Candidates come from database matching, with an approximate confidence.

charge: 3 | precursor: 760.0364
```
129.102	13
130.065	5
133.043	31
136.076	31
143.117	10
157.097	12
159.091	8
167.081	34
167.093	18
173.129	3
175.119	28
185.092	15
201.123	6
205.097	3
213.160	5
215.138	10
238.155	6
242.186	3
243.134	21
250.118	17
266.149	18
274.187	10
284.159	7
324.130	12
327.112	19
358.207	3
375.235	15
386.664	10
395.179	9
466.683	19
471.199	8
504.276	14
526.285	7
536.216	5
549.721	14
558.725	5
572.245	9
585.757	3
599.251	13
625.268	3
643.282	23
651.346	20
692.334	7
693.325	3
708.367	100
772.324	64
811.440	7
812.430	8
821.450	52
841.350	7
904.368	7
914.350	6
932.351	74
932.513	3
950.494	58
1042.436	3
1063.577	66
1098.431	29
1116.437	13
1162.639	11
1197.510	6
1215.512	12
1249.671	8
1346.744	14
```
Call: H(cam)EFTAEC(cam)PSVLELGFETVR
Reliability: 0.40
Next best: (cam)-HEFTAEC(cam)PSVLELGFETVR (confidence 0.20); HE(cam)FTAEC(cam)PSVLELGFETVR (confidence 0.15); other (confidence 0.25)
The site of the modification is ambiguous.
Peak assignments, taking the likeliest candidate: 175.119 -> y1, 274.187 -> y2, 375.235 -> y3, 504.276 -> y4, 651.346 -> y5, 708.367 -> y6, 821.450 -> y7, 950.494 -> y8, 1063.577 -> y9, 1162.639 -> y10, 1249.671 -> y11, 324.130 -> b2, 471.199 -> b3, 572.245 -> b4, 643.282 -> b5, 772.324 -> b6, 386.664 -> b6²⁺, 932.351 -> b7, 466.683 -> b7²⁺, 1116.437 -> b9, 558.725 -> b9²⁺, 1215.512 -> b10, 358.207 -> y3-NH3, 625.268 -> b5-H2O, 914.350 -> b7-H2O, 1098.431 -> b9-H2O, 549.721 -> b9-H2O²⁺, 599.251 -> b10-H2O²⁺, 167.093 -> a1, 157.097 -> int PS-CO, 167.081 -> int PS-H2O, 173.129 -> int TV-CO, 185.092 -> int PS, 201.123 -> int TV, 205.097 -> int GF, 213.160 -> int VL, 215.138 -> int LE-CO, 243.134 -> int LE, 266.149 -> int PSV-H2O, 284.159 -> int PSV, 526.285 -> int PSVLE, 133.043 -> immonium C(cam)

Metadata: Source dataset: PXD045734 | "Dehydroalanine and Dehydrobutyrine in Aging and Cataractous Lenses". This sample is of Homo sapiens origin. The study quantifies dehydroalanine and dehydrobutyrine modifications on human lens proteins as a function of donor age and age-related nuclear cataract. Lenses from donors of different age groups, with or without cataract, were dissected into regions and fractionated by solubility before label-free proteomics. Recorded for this sample: material: lens fiber cells; extract: urea-insoluble fraction; lens region: outer nucleus. Digestion of the proteins employed trypsin. Mass spectrometer: Q Exactive. Fragmentation method: HCD.